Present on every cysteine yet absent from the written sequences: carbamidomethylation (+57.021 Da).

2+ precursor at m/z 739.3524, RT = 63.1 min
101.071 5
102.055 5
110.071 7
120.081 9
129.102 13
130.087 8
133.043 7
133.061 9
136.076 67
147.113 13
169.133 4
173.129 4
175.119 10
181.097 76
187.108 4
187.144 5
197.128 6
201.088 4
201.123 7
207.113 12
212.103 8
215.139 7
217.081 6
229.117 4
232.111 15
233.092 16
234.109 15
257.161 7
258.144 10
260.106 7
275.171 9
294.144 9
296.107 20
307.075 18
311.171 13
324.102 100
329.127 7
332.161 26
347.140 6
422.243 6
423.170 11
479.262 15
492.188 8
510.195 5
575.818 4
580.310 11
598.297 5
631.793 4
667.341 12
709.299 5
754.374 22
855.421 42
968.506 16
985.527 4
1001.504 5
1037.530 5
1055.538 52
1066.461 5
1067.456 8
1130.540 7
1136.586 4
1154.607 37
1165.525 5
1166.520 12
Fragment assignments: y1 +K = 147.113 | y2 +Q = 275.171 | y3 +F = 422.243 | y4 +G = 479.262 | y5 +T = 580.310 | y6 +S = 667.341 | y7 +S = 754.374 | y8 +T = 855.421 | y9 +L = 968.506 | y10 +S = 1055.538 | y11 +V = 1154.607 | b2 +YC = 324.102 | b3 +V = 423.170 | y1-H2O = 129.102 | y1-NH3 = 130.087 | y2-H2O = 257.161 | y2-NH3 = 258.144 | y10-H2O = 1037.530 | y11-H2O = 1136.586 | b4-H2O = 492.188 | a2 = 296.107 | int. SL-CO = 173.129 | int. VS = 187.108 | int. LT-CO = 187.144 | int. LT-H2O = 197.128 | int. SL = 201.123 | int. LT = 215.139 | int. CV-CO = 232.111 | int. CV = 260.106 | int. CVS-H2O = 329.127 | int. CVS = 347.140 | imm(Q) = 101.071 | imm(F) = 120.081 | imm(C(cam)) = 133.043 | imm(Y) = 136.076
Sequence: YCVSLTSSTGFQK
Posterior probability: 99%
Modifications: only the fixed ones | Monoisotopic mass: 1476.6919 Da | Mass error: -1.1 ppm | Bonds covered: 11 of 12 | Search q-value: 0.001 | Observed mass: 1476.690 Da

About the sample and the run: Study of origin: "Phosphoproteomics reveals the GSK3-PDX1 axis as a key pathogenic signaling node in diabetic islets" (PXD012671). Species in the dataset: Homo sapiens and Mus musculus. The proteins underwent trypsin digestion. Precursors were fragmented using HCD; instrument: Q Exactive.